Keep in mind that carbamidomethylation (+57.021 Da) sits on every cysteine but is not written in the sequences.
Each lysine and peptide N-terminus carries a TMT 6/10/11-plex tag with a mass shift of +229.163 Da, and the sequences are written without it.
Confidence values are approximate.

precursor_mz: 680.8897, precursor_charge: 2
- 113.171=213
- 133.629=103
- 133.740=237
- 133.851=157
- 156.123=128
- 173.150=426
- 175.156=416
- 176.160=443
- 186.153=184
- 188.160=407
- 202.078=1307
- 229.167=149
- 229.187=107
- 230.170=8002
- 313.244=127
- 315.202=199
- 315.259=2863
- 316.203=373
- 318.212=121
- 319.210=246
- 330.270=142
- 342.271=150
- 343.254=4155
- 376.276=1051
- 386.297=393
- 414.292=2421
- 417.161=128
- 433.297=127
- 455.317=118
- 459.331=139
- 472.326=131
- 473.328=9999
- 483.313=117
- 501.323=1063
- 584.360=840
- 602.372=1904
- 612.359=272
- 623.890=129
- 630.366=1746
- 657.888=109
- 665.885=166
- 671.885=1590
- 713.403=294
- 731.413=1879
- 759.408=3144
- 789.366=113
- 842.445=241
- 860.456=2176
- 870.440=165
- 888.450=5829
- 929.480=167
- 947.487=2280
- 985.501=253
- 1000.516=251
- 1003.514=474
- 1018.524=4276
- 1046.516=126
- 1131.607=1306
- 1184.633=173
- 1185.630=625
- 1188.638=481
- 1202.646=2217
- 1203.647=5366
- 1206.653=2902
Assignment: IASEEEPK - 99%
Mods: only the fixed ones; Molecular formula: C54[13C]8H103N11[15N]2O20; Calculated monoisotopic mass: 1359.7651 Da; Precursor error: -0.2 ppm; Matched intensity: 74%; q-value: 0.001; Neutral mass: 1359.765 Da; Order taken from the database: none
Annotated peaks: 230.17 = tag ion | 315.26 = a1 | 343.25 = b1 | 376.28 = y1 | 386.30 = a2 | 414.29 = b2 | 417.16 = internal ASEE | 455.32 = y2-H2O | 473.33 = y2 | 483.31 = b3-H2O | 501.32 = b3 | 584.36 = y3-H2O | 602.37 = y3 | 612.36 = b4-H2O | 630.37 = b4 | 671.89 = precursor-H2O++ | 713.40 = y4-H2O | 731.41 = y4 | 759.41 = b5 | 842.45 = y5-H2O | 860.46 = y5 | 870.44 = b6-H2O | 888.45 = b6 | 929.48 = y6-H2O | 947.49 = y6 | 985.50 = b7 | 1000.52 = y7-H2O | 1018.52 = y7

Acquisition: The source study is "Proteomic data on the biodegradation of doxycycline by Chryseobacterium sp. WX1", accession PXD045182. The sample was obtained from Chryseobacterium sp. P567. Sample details: strain: WX1; material: cells; time: 24 h; medium: doxycycline degradation medium. Protein cleavage by trypsin. Instrument and fragmentation method: Orbitrap Exploris 480, HCD.